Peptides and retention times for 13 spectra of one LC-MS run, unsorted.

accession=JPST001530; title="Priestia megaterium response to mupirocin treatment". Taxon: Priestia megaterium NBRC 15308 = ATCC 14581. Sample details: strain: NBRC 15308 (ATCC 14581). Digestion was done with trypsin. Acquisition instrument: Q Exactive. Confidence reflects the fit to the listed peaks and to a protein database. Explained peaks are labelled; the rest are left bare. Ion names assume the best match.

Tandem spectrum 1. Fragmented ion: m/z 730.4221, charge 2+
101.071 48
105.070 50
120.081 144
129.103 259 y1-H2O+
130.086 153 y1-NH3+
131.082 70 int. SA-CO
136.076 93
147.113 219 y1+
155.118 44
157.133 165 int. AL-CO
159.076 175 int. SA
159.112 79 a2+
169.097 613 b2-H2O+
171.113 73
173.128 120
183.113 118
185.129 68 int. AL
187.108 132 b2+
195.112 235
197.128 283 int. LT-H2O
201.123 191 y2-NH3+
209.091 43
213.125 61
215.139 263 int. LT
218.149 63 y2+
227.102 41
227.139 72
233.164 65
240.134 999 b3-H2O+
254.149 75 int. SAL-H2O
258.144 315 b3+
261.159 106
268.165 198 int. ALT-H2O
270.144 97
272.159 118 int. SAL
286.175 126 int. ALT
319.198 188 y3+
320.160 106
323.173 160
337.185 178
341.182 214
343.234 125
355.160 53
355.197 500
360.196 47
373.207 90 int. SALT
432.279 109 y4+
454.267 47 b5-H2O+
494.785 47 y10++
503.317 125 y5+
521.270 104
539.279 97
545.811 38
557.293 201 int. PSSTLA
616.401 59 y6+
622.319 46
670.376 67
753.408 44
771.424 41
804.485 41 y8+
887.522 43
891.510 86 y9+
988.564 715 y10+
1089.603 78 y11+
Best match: VSALTPSSTLAITAK
Confidence in the match: almost certain, 99%
Eluted at 57.6 min

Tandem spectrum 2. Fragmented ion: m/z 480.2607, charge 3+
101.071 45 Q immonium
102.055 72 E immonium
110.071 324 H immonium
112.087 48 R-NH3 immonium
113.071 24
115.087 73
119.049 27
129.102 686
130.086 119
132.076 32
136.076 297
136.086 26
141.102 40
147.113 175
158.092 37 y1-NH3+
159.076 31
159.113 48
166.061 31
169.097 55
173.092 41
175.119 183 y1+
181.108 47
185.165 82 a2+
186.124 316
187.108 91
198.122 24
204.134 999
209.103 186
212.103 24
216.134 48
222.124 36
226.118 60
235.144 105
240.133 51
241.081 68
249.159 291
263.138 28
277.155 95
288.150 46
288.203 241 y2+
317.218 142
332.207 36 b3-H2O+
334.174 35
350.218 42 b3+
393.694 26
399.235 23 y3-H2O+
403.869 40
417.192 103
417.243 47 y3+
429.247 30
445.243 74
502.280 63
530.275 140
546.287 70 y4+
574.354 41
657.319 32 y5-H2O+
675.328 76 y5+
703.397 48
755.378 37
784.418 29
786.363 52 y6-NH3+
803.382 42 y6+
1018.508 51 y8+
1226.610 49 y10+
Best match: LVHASKQEEEIR
Confidence in the match: almost certain, 99%
Eluted at 14.1 min

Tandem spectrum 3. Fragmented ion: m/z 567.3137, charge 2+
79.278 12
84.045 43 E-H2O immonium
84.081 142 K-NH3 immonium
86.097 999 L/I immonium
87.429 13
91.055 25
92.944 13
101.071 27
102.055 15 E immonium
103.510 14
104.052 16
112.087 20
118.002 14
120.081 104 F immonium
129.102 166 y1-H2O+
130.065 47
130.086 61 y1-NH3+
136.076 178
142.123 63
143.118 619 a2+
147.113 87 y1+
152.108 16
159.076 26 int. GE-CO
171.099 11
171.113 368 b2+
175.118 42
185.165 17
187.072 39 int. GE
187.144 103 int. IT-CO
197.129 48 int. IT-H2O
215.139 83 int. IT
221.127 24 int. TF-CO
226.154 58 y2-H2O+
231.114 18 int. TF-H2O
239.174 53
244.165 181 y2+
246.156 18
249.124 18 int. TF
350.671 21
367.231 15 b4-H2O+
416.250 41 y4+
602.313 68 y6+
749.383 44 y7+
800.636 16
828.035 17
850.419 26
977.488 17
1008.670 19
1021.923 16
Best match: AVITFGETAPK
Confidence in the match: almost certain, 99%
Eluted at 44.8 min

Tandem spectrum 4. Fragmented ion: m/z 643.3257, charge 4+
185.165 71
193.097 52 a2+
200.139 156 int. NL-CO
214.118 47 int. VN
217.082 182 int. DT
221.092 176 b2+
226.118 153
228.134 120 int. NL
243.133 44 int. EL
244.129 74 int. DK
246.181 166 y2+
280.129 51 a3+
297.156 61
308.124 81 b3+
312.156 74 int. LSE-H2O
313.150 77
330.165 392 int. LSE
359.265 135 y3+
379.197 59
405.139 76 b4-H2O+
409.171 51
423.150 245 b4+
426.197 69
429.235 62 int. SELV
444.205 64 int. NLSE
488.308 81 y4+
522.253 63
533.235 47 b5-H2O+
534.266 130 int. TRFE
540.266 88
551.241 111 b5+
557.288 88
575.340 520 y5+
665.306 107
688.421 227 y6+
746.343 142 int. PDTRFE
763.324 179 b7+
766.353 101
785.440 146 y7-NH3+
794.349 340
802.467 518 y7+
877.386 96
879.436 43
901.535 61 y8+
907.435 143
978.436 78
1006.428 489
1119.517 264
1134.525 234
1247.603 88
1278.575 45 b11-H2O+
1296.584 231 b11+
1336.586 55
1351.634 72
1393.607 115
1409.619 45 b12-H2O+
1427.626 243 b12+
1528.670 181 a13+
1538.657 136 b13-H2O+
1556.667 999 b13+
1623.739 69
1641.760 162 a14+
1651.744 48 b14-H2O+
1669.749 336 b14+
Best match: YGSDKPDTRFEMELVNLSELVK
Confidence in the match: almost certain, 99%
Eluted at 98.3 min

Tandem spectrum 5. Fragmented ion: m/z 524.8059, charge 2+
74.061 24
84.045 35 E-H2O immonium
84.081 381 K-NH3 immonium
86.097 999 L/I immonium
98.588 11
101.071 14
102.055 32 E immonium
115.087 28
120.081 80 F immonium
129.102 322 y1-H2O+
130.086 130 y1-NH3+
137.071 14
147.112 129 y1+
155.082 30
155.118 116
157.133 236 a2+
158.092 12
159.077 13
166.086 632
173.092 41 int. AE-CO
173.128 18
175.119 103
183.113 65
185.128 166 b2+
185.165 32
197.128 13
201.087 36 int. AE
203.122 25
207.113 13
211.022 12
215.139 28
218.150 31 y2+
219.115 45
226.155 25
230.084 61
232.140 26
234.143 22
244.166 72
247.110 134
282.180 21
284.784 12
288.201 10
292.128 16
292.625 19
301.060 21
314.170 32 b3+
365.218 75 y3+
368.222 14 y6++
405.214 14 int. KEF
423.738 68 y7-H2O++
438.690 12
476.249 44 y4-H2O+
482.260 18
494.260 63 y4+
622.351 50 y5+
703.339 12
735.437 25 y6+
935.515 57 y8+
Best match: IAELKEFAK
Confidence in the match: almost certain, 99%
Eluted at 28.1 min

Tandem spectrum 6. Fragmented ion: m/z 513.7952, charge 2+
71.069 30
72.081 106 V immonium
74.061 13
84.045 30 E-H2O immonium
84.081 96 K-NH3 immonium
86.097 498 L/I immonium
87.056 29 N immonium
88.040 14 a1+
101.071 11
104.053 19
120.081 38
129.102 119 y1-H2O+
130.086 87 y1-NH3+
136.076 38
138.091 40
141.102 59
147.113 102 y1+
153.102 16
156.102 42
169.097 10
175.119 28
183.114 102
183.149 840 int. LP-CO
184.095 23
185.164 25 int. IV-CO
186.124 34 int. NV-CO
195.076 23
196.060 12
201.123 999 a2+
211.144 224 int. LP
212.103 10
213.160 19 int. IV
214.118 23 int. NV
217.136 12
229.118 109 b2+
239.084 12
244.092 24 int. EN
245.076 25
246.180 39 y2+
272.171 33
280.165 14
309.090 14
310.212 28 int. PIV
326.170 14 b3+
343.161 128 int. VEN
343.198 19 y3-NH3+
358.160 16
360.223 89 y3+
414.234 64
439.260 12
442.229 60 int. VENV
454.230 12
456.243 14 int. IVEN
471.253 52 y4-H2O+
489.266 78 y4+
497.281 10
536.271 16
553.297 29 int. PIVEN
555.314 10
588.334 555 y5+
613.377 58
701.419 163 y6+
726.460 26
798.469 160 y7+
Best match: DLPIVENVK
Confidence in the match: almost certain, 99%
Eluted at 56.3 min

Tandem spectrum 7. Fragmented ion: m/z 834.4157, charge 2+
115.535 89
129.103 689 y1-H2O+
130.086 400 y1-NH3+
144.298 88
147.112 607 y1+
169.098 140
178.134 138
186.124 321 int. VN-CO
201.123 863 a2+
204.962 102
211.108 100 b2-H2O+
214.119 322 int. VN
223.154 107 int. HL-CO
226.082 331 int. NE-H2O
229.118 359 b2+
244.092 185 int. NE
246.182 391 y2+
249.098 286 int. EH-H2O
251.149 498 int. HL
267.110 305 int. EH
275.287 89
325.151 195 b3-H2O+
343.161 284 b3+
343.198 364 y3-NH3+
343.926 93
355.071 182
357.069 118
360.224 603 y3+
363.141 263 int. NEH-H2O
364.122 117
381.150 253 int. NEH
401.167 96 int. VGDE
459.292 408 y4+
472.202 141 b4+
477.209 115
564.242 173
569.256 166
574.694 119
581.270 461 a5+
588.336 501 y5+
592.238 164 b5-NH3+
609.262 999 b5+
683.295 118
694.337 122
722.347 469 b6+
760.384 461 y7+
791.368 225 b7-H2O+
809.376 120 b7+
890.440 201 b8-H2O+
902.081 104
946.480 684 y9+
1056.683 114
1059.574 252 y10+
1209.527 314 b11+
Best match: DINEHLSVGDEVNVK
Confidence in the match: almost certain, 99%
Eluted at 46.6 min

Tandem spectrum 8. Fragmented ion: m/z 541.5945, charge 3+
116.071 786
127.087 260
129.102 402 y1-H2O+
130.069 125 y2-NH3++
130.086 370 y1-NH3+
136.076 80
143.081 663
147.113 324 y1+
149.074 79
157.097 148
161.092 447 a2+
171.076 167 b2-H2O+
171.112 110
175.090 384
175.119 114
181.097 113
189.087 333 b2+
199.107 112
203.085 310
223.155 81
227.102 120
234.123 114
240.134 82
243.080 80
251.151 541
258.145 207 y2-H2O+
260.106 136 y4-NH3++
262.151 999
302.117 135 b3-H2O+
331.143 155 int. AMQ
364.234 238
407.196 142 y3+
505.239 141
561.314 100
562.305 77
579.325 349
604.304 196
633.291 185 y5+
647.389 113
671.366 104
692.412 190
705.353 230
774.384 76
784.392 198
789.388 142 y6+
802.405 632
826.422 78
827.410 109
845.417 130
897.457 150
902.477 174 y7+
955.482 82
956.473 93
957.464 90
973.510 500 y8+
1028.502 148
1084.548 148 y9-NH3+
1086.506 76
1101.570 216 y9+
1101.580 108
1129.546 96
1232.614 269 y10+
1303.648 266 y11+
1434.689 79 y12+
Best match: STMAMQALRPEMEK
Confidence in the match: almost certain, 99%
Eluted at 40.5 min

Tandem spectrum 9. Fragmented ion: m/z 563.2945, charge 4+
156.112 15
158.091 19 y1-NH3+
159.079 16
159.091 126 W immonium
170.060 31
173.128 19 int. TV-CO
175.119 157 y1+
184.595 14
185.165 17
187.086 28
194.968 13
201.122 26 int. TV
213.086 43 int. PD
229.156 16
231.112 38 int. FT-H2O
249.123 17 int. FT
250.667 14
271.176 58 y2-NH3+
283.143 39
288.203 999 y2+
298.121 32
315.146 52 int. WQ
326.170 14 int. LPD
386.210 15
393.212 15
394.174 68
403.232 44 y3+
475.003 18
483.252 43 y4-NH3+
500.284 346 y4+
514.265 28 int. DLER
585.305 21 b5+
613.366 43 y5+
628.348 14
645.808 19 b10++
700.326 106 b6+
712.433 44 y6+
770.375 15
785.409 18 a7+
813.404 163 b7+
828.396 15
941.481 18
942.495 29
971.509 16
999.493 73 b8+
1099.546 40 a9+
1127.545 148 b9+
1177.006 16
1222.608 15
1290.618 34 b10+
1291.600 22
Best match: ADLERDIWQYFTVLPDIR
Confidence in the match: almost certain, 99%
Eluted at 105.9 min

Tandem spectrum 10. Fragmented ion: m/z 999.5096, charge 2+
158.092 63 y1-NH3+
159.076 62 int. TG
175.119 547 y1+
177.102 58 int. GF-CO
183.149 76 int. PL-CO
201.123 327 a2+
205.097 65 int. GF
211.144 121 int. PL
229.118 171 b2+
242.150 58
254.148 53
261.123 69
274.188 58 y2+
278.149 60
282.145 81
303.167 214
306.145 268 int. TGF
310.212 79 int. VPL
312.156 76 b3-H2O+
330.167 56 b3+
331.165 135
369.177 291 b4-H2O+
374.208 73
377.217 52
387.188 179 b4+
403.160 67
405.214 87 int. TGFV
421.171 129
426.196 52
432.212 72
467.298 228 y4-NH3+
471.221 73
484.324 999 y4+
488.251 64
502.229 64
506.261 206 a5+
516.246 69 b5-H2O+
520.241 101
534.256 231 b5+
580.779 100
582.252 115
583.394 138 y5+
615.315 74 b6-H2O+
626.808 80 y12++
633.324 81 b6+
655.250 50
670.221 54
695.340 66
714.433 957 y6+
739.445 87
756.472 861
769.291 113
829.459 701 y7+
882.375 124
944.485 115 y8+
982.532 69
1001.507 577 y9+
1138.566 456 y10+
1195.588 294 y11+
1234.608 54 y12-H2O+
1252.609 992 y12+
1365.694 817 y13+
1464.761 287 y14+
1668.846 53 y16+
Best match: DITGFVLGGHGDDMVPLVR
Confidence in the match: almost certain, 99%
Eluted at 98.1 min

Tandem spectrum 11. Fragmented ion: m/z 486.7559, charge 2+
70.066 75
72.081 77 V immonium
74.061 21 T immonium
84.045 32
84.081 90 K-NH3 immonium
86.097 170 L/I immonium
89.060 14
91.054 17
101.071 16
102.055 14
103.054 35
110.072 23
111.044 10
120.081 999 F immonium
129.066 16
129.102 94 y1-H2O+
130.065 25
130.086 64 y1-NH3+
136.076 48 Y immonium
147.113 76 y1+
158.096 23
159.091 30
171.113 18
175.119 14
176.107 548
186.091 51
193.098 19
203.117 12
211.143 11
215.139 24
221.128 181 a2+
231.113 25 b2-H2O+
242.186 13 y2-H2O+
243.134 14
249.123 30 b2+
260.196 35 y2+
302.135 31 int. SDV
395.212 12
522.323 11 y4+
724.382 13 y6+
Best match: FTSDVYLK
Confidence in the match: highly likely, 95%
Eluted at 38.6 min

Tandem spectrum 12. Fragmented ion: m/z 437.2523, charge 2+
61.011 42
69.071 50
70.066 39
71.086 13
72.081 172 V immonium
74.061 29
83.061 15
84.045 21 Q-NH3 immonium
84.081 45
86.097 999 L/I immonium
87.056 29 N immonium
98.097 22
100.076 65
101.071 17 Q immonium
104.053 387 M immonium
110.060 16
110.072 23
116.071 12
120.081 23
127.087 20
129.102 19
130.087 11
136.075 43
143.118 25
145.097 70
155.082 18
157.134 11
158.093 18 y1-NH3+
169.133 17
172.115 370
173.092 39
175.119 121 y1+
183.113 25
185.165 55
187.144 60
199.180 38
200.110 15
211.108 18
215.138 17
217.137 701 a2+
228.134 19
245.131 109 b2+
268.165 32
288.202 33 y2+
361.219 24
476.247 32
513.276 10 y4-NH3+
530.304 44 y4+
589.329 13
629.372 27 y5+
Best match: MLVNQLR
Confidence in the match: highly likely, 95%
Eluted at 32.1 min

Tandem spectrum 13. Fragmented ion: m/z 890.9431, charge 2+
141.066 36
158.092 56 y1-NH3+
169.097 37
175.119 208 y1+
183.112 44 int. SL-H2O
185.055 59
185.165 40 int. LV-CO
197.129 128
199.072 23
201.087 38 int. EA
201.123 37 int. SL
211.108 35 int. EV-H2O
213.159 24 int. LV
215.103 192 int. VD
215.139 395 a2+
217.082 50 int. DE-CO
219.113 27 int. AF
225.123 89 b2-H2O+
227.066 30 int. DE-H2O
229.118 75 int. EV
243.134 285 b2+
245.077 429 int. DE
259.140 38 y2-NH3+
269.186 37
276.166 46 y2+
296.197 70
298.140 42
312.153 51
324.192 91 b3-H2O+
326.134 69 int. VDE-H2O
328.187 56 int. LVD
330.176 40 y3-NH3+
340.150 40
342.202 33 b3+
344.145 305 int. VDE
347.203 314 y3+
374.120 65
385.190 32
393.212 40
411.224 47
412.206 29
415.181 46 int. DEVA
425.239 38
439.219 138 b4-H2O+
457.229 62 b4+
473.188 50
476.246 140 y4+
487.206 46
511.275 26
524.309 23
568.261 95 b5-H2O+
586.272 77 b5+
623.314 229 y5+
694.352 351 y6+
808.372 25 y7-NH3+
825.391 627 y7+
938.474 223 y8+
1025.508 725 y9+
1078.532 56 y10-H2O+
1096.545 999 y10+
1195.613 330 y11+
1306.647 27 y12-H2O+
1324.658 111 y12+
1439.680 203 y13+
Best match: ELVDEVASLMAFEATR
Confidence in the match: almost certain, 99%
Eluted at 105.6 min